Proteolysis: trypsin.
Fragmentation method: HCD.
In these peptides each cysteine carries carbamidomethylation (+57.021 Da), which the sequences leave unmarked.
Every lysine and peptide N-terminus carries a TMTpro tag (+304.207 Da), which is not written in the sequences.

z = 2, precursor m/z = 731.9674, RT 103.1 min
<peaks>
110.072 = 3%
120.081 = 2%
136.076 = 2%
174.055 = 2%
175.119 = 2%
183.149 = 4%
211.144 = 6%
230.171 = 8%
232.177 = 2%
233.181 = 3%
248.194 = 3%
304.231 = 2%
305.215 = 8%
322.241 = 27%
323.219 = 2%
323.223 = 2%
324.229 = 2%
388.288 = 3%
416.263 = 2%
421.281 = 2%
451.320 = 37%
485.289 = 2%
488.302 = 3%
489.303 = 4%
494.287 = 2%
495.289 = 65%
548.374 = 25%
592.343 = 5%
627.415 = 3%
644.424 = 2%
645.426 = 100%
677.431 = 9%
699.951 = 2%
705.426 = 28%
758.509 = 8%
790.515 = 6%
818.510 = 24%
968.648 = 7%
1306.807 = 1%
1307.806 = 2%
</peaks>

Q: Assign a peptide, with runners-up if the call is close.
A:
1. W[Trp->Kynurenin]PLLPPK | highly likely

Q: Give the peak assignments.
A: internal-PL-CO at 183.149, internal-PL at 211.144, intact tag at 305.215, internal-PLL at 324.229, internal-PLLP at 421.281, y1 at 451.320, b1 at 495.289, y2 at 548.374, b2 at 592.343, y3-H2O at 627.415, y3 at 645.426, a3 at 677.431, b3 at 705.426, y4 at 758.509, a4 at 790.515, b4 at 818.510, y6 at 968.648

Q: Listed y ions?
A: y1, y2, y3, y4 and y6.

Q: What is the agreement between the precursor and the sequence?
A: We calculate m/z 731.9675, so the error is -0.2 ppm.

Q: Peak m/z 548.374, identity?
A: What appears at m/z 548.374 is y2, namely the last 2 residues (PK), charge 1+.

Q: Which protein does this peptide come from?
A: ATP-dependent RNA helicase SUPV3L1, mitochondrial (SUPV3L1, Q8IYB8, Homo sapiens), residues 614 to 620.